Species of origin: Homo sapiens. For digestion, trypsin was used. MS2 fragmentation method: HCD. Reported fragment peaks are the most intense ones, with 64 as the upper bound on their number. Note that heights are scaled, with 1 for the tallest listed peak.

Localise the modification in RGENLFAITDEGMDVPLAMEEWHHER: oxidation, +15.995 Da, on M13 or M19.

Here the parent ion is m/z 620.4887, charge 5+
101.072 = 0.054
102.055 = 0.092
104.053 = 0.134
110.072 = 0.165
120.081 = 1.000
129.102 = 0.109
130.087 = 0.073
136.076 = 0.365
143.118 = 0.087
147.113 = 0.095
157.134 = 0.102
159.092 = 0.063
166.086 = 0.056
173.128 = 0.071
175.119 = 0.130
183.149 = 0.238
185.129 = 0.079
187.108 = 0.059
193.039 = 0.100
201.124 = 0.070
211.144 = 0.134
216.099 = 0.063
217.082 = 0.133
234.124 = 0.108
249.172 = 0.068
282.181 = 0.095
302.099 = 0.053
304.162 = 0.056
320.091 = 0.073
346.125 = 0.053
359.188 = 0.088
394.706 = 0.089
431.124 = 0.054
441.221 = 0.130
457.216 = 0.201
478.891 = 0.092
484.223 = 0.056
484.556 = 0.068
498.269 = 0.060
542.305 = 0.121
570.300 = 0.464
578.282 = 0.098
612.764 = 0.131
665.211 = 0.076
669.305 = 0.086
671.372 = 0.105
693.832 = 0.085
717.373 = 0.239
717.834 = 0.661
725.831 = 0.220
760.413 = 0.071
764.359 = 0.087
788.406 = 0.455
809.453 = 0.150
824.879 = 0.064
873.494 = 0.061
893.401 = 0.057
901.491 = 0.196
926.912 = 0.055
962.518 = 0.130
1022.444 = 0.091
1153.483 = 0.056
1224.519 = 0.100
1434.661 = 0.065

Supporting ion data: y11 3+ at 478.891, y9 2+ at 612.764 and y9 at 1224.519. Fit: M13, not M19. Modification site M13, peptide RGENLFAITDEGM(ox)DVPLAMEEWHHER.

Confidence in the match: almost certain
Identified fragments:
120.081 imm F
717.834 y11 2+
570.300 b5
788.406 b7
717.373 b6
183.149 int PL-CO
725.831 b13 2+
457.216 b4
901.491 b8
110.072 imm H
104.053 imm M
211.144 int PL
217.082 int TD
612.764 y9 2+
441.221 y3
175.119 y1
542.305 a5
157.134 int AI-CO
1224.519 y9
578.282 y4
282.181 int PLA
102.055 imm E
478.891 y11 3+
1022.444 y7
394.706 b7 2+
359.188 b6 2+
764.359 y5
669.305 y10 2+
185.129 int AI
320.091 int GM(ox)D
760.413 a7
1434.661 y11
824.879 y13 2+
159.092 imm W
873.494 a8
893.401 y6
1153.483 y8
304.162 y2
926.912 y15 2+
302.099 int DEG
346.125 int TDE